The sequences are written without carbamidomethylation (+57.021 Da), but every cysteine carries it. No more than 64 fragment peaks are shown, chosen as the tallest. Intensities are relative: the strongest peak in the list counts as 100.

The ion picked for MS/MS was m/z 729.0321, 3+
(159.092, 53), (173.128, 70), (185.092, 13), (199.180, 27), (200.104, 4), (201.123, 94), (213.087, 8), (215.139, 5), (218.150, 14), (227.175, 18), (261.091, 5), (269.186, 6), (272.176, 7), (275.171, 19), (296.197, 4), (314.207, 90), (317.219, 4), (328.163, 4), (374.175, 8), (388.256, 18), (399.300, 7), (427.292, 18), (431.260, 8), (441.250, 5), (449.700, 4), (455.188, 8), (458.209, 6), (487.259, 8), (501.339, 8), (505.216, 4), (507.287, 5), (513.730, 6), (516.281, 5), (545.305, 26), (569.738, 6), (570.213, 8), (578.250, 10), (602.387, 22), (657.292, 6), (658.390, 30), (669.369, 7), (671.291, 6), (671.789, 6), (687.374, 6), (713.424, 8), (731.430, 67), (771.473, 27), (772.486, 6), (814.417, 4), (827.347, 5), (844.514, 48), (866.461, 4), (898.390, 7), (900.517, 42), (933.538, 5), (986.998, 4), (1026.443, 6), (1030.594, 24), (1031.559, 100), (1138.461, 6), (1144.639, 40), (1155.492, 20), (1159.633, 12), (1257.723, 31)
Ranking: {"DPNQDKEAQEWIETILGAK": "near certain, 99%"}
Mods: none
Formula: C95H149N25O34
Share of listed intensity explained: 49%
Backbone bonds with an ion: 14 of 18
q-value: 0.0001
Fragment assignments:
- y2 +AK, 218.150
- y3 +G, 275.171
- y4 +L, 388.256
- y5 +I, 501.339
- y6 +T, 602.387
- y7 +E, 731.430
- y8 +I, 844.514
- y9 +W, 1030.594
- y10 +E, 1159.633
- y17^2, 986.998
- b2 +DP, 213.087
- b4 +NQ, 455.188
- b5 +D, 570.213
- b7 +KE, 827.347
- b8 +A, 898.390
- b8^2, 449.700
- b9 +Q, 1026.443
- b9^2, 513.730
- b10 +E, 1155.492
- b10^2, 578.250
- b11^2 +W, 671.291
- y2-NH3, 201.123
- y7-H2O, 713.424
- y9-NH3^2, 507.287
- b9-NH3^2, 505.216
- b10-NH3, 1138.461
- b10-NH3^2, 569.738
- a2, 185.092
- int IL-CO, 199.180
- int AQ, 200.104
- int TI, 215.139
- int IL, 227.175
- imm W, 159.092
- b11^2 M+1, 671.789
Likely co-fragmented peptide: TVLIMELINNVAK/2 at m/z 729.42, with b3 314.207, y3 317.219, b4 427.292, y4 431.260, y5 545.305, y6 658.390, b6 687.374, y7 771.473, y8 900.517, y9 1031.559, y10 1144.639, y11 1257.723

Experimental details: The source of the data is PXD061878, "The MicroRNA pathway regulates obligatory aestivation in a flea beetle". The sample comes from Psylliodes chrysocephalus. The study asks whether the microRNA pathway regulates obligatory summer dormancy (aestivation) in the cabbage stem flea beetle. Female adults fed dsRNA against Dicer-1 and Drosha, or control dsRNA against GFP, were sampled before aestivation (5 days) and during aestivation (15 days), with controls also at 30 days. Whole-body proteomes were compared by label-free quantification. Sample details: material: whole body, adult females (pool of 4). Proteolysis was carried out with trypsin. Instrument and fragmentation method: Q Exactive, HCD.